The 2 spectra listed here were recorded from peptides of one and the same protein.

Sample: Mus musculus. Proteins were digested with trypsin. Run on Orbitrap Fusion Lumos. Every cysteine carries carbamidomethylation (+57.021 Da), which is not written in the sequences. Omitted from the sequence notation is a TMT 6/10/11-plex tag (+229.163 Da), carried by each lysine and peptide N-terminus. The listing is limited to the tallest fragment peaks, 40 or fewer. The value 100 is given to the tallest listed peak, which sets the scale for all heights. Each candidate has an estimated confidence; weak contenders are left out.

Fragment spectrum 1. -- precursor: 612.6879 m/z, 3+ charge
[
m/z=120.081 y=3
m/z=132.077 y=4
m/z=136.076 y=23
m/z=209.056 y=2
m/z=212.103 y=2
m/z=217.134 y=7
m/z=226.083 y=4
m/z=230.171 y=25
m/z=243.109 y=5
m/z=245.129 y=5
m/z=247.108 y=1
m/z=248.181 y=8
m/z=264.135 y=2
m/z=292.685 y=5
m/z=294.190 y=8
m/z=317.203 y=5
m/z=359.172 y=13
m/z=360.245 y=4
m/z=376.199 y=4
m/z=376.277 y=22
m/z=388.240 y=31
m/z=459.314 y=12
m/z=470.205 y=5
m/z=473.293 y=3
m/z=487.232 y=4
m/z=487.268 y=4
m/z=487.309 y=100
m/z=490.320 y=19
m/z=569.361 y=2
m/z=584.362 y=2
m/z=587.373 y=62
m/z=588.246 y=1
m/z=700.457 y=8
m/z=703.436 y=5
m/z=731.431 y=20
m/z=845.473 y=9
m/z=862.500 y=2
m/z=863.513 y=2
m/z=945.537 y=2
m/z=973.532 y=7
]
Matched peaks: y1 +K (376.28), y2 +N (490.32), y3 +P (587.37), y3²⁺ (294.19), y4 +L (700.46), y5 +Y (863.51), b1 +S (317.20), b2 +A (388.24), b3 +V (487.31), b4 +P (584.36), b5 +F (731.43), b6 +N (845.47), b7 +Q (973.53), y2-NH3 (473.29), y3-H2O (569.36), a2 (360.25), a3 (459.31), a5 (703.44), a7 (945.54), internal PN (212.10), internal PF-CO (217.13), internal NQ (243.11), internal PF (245.13), internal PFN (359.17), internal PFNQ (487.23), imm(F) (120.08), imm(Y) (136.08), whole tag (230.17)
Assignment: SAVPFNQYLPNK
Posterior probability: 0.99

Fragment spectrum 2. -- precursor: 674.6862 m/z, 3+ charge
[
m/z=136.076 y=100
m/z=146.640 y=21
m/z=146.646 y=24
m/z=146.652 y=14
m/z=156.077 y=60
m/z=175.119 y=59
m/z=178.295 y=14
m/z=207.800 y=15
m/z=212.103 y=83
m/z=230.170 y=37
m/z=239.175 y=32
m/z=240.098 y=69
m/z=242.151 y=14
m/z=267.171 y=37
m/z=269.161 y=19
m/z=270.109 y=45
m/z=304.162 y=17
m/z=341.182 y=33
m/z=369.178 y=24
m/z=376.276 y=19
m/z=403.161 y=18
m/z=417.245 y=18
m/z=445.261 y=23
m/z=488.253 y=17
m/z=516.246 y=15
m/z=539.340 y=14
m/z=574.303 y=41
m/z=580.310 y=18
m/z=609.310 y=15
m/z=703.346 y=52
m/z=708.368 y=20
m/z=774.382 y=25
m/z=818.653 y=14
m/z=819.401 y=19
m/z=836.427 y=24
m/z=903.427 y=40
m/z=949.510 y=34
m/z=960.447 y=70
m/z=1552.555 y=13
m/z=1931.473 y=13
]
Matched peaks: y1 +R (175.12), y2 +E (304.16), y3 +I (417.25), y4 +Y (580.31), y5 +Q (708.37), y6 +Q (836.43), y7 +L (949.51), b2 +SQ (445.26), b3 +E (574.30), b4 +E (703.35), b5 +A (774.38), b6 +E (903.43), b7 +G (960.45), y6-NH3 (819.40), internal LQ (242.15), imm(Y) (136.08), whole tag (230.17)
Assignment: SQEEAEGILQQYIER
Posterior probability: 0.99

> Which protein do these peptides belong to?
LIM and calponin homology domains-containing protein 1 (Limch1, Q3UH68).

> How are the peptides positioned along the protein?
SAVPFNQYLPNK (262-273), SQEEAEGILQQYIER (435-449).

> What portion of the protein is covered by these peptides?
27 of its 1057 residues (3%).